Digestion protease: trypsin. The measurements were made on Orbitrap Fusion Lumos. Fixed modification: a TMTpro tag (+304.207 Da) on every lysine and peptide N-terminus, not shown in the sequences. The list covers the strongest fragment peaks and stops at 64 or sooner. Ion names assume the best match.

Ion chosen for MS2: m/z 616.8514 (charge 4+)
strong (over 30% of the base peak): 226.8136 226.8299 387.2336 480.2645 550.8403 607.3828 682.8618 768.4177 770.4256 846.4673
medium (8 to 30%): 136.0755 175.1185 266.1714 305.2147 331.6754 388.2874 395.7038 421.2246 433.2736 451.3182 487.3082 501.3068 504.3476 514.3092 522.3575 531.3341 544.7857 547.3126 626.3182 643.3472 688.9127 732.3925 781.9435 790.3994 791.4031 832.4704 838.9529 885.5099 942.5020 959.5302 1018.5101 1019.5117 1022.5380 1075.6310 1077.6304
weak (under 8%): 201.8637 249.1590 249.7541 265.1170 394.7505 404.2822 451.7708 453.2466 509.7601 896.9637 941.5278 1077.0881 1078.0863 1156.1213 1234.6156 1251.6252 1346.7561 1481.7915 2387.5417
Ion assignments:
- 136.0755: Imm-Y
- 175.1185: y1
- 266.1714: y4(2+)
- 305.2147: tag ion
- 387.2336: y6(2+)
- 394.7505: b4(2+)
- 404.2822: b1
- 451.7708: b5(2+)
- 480.2645: y8(2+)
- 501.3068: b6(2+)
- 514.3092: y4-NH3
- 531.3341: y4
- 544.7857: y9(2+)
- 550.8403: b7(2+)
- 607.3828: b8(2+)
- 626.3182: y10(2+)
- 643.3472: y5-NH3
- 682.8618: y11(2+)
- 688.9127: b9(2+)
- 732.3925: y12(2+)
- 781.9435: b11(2+)
- 838.9529: y14(2+)
- 846.4673: b12(2+)
- 885.5099: b5-NH3
- 942.5020: y8-NH3
- 959.5302: y8
- 1022.5380: y17-NH3(2+)
- 1234.6156: y10-NH3
- 1251.6252: y10
Candidates, best first:
- VLRDNVVIYEGELESLRR	99%
Modified residues: only the fixed ones
Formula: C102[13C]7H183N29[15N]2O33
Share of listed intensity explained: 49%
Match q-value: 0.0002
Order not fixed by the main ion series: L2-D4, L13-E14, S15-R17